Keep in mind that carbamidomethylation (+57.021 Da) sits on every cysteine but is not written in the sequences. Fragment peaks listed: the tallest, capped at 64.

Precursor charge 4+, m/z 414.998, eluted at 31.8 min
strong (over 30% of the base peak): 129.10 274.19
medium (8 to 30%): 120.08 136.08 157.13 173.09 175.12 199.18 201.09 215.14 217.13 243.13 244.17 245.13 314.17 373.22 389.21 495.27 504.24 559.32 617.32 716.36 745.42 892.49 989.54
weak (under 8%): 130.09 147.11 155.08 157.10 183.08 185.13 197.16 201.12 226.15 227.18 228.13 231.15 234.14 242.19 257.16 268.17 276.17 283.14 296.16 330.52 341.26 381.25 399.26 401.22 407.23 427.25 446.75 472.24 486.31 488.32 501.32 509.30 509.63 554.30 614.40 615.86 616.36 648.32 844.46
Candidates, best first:
#1 IEAIIKPFKLDDVR	99%
Modified residues: none; Elemental formula: C77H129N19O21; Backbone bonds with an ion: 12 of 13; Source protein: Nitrogen regulatory protein P-II (glnB, B6EJW1); Protein's organism: Aliivibrio salmonicida; Neutral mass: 1655.963 Da; Residues the ladder does not order: I1-E2
Explained peaks: 274.19 [y2+], 120.08 [F immonium], 989.54 [y8+], 617.32 [y5+], 495.27 [y8++], 215.14 [a2+], 157.13 [int(AI-CO)], 504.24 [y4+], 314.17 [b3+], 217.13 [int(PF-CO)], 243.13 [b2+], 373.22 [int(KPF)], 175.12 [y1+], 745.42 [y6+], 173.09 [int(EA-CO)], 389.21 [y3+], 559.32 [y9++], 245.13 [int(PF)], 201.09 [int(EA)], 892.49 [y7+], 199.18 [int(II-CO)], 716.36 [int(PFKLDD)], 242.19 [int(IK)], 185.13 [int(AI)], 183.08 [int(EA-H2O)], 226.15 [int(KP)], 501.32 [int(KPFK)], 296.16 [b3-H2O+], 330.52 [y8+++], 276.17 [int(FK)], 616.36 [y10++ iso1], 615.86 [y10++], 446.75 [y7++], 399.26 [a4+], 486.31 [int(IKPF)], 257.16 [y2-NH3+], 227.18 [int(II)], 427.25 [b4+], 472.24 [int(KLDD)]

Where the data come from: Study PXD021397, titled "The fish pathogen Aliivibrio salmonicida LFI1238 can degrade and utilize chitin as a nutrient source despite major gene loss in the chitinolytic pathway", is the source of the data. Organism of origin: Aliivibrio salmonicida LFI1238. Recorded for this sample: strain: LFI1238; medium: minimal medium with 1% beta-chitin as sole carbon source; time: mid-exponential phase. enzyme=trypsin. Fragmentation was carried out by HCD, with Q Exactive as the instrument.